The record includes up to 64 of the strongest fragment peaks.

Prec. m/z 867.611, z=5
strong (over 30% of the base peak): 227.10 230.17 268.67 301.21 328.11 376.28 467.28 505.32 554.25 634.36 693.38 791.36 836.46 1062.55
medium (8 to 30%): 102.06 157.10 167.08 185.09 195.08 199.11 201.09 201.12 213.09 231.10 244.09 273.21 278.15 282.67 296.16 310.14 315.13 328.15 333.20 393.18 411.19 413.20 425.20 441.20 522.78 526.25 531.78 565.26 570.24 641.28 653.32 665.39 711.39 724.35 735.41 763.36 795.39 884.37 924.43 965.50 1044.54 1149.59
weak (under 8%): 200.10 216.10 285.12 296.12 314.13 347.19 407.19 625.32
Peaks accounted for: y1 = 376.28, y2 = 505.32, y3 = 634.36, y4 = 735.41, y5 = 836.46, y6 = 965.50, y7 = 1062.55, y7²⁺ = 531.78, y8 = 1149.59, b1 = 301.21, b3 = 565.26, b5 = 791.36, y7-H2O = 1044.54, y7-H2O²⁺ = 522.78, b3-H3PO4 = 467.28, b5-H3PO4 = 693.38, a1 = 273.21, a5 = 763.36, int SP-CO = 157.10, int SP-H2O = 167.08, int SP = 185.09, int PT = 199.11, int AQ = 200.10, int AE = 201.09, int LS = 201.12, int PD = 213.09, int TN = 216.10, int PE = 227.10, int TE = 231.10, int QD = 244.09, int PPT-H2O = 278.15, int TPD-H2O = 296.12, int PPT = 296.16, int PTE-H2O = 310.14, int TPD = 314.13, int AQD = 315.13, int PDD = 328.11, int PTE = 328.15, int EPPT = 425.20, int PDDL = 441.20, int PPTEE = 554.25, int PDDLE = 570.24, int PDDLEA = 641.28, int PPTEEV = 653.32, imm E = 102.06, whole tag = 230.17
Assignment: (+229.16)-APS(+79.97)PEPPTEEVAAETNSTPDDLEAQDALSPETTEEK(+229.16)
Chance of being right: 90%
Modifications: a TMT 6/10/11-plex tag on the N-terminus, phosphorylation on S3 and a TMT 6/10/11-plex tag on K36
Chemical formula: C174[13C]8H288N41[15N]2O76P
Monoisotopic mass: 4332.9940 Da
Share of listed intensity explained: 83%
Protein: NCK-interacting protein with SH3 domain (Nckipsd, Q9ESJ4)
Position in protein: 258-293
Stretches of unproven order: P2-S3, P4-E5, P6-L28

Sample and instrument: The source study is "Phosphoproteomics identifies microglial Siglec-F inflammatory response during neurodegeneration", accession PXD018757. The origin of the sample is Mus musculus. Conditions of this sample: method: TMT labelled, phosphopeptide enrichment, LC-MS/MS. enzyme=trypsin. Which fragmentation method? HCD.